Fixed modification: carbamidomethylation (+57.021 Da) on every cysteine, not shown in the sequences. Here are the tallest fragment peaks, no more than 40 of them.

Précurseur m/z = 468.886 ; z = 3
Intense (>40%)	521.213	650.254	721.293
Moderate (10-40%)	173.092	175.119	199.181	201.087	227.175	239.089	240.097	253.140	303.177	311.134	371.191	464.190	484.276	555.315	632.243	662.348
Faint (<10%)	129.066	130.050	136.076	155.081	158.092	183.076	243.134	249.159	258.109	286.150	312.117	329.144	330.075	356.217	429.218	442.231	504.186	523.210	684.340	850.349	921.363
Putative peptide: LLEQAEAEGCQ[+0.9840]R (prob. 0.99)
Modifications: deamidation on Q11; Molecular formula: C56H93N17O23S; Monoisotopic mass: 1403.6351 Da; Intensity explained: 78%; Cleavages seen: 9 of 11; Source protein: Tumor necrosis factor receptor superfamily member 10D (TNFRSF10D, Q9UBN6); Species: Homo sapiens
Peak labels:
* 158.092 = y(1)-NH3
* 173.092 = int AE-CO
* 175.119 = y(1)
* 183.076 = int AE-H2O
* 199.181 = a(2)
* 201.087 = int AE
* 227.175 = b(2)
* 240.097 = int EQ-H2O
* 243.134 = int LE
* 258.109 = int EQ
* 286.150 = y(2)-H2O
* 311.134 = int EQA-H2O
* 329.144 = int EQA
* 356.217 = b(3)
* 371.191 = int LEQ
* 442.231 = int LEQA
* 464.190 = y(3)
* 484.276 = b(4)
* 504.186 = y(4)-NH3
* 521.213 = y(4)
* 555.315 = b(5)
* 632.243 = y(5)-H2O
* 650.254 = y(5)
* 721.293 = y(6)
* 921.363 = y(8)

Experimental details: Source organism: Homo sapiens. The proteins underwent trypsin digestion. Fragmentation mode: HCD.